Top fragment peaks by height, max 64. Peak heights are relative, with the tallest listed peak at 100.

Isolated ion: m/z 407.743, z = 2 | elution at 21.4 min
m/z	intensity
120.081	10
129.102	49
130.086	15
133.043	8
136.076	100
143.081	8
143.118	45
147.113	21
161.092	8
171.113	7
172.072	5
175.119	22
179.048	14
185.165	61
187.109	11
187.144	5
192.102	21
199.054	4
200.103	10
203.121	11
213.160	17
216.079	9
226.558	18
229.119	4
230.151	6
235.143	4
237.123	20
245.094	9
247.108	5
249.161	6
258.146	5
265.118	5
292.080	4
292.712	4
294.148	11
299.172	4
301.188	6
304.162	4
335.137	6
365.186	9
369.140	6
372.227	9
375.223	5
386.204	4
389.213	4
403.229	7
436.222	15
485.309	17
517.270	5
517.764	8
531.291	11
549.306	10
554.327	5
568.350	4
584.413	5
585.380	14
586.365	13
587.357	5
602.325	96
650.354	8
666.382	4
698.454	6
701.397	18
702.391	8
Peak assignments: y(1) +R 175.119, y(2) +E 304.162, y(3) +V 403.229, y(4) +Q 531.291, y(5) +A 602.325, y(6) +V 701.397, b(2) +LV 213.160, y(3)-NH3 386.204, a(2) 185.165, int. VAQ 299.172
Suggested sequence: LVAQVER [99%]
Modifications: none | Matched intensity: 28% | Observed mass: 813.471 Da | Peptide ends: one end was not made by the enzyme | Residues whose order the peaks leave open: none

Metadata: The sample under study is from Fervidobacterium pennivorans DSM 9078. The sample: strain: DSM 9078; genome: CP003260. Cleavage enzyme: trypsin. The peptides were measured on Orbitrap Exploris 480.